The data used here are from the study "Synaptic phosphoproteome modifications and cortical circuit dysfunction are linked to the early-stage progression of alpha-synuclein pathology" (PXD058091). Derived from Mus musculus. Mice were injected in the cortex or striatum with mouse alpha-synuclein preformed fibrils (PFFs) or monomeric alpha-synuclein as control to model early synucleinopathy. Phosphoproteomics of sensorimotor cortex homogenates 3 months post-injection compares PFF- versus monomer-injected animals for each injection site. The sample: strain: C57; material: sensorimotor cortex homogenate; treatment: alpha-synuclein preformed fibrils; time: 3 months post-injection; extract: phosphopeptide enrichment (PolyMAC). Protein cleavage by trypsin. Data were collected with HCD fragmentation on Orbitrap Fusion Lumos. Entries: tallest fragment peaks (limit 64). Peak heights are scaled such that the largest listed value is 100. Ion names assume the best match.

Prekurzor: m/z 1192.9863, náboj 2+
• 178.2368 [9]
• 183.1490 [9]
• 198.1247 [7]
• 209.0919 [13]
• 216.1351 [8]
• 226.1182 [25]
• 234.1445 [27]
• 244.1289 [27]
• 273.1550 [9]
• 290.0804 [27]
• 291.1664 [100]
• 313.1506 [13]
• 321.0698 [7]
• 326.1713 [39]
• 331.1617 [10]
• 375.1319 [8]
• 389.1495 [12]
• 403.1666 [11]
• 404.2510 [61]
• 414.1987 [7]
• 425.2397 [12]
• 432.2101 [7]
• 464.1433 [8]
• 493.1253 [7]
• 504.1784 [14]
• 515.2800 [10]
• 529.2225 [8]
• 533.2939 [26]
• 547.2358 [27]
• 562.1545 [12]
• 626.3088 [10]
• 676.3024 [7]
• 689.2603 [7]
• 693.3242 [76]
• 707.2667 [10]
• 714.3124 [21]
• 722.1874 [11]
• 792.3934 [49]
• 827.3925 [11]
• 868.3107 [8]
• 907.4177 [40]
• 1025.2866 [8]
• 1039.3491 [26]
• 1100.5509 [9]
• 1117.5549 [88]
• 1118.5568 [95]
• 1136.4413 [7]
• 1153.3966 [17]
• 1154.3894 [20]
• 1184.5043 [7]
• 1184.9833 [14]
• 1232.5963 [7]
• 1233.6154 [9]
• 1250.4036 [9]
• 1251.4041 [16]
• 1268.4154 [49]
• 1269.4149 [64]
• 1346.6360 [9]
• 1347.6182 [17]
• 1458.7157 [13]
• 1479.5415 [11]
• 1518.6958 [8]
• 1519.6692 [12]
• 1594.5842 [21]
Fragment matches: 234.1445 = y2 +SK, 291.1664 = y3 +G, 404.2510 = y4 +I, 533.2939 = y5 +E, 693.3242 = y6 +C(cam), 792.3934 = y7 +V, 907.4177 = y8 +D, 1117.5549 = y10 +PI, 1232.5963 = y11 +D, 1346.6360 = y12 +N, 244.1289 = b2 +DK, 331.1617 = b3 +S, 432.2101 = b4 +T, 547.2358 = b5 +D, 707.2667 = b6 +C(cam), 1039.3491 = b9 +C(cam)GD, 1153.3966 = b10 +N, 1268.4154 = b11 +D, 273.1550 = y3-H2O, 515.2800 = y5-H2O, 676.3024 = y6-NH3, 226.1182 = b2-H2O, 313.1506 = b3-H2O, 414.1987 = b4-H2O, 529.2225 = b5-H2O, 689.2603 = b6-H2O, 1250.4036 = b11-H2O, 216.1351 = a2, 290.0804 = internal-C(cam)E, 321.0698 = internal-C(cam)C(cam), 326.1713 = internal-DPI, 375.1319 = internal-DVC(cam), 389.1495 = internal-VC(cam)E, 403.1666 = internal-C(cam)EI, 425.2397 = internal-PIDV, 464.1433 = internal-STDC(cam), 504.1784 = internal-DVC(cam)E, 714.3124 = internal-PIDVC(cam)E, 1118.5568 = y10 isotope, 1269.4149 = b11 isotope
Peptide: DKSTDC(cam)C(cam)GDNDPIDVC(cam)EIGSK
Estimated confidence: 99%
Monoisotopic mass: 2383.9566 Da | Intensity explained: 80% | Bonds covered: 15 of 20 | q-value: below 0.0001 | From protein: Inorganic pyrophosphatase 2, mitochondrial (Ppa2, Q91VM9) | Position in protein: 151-171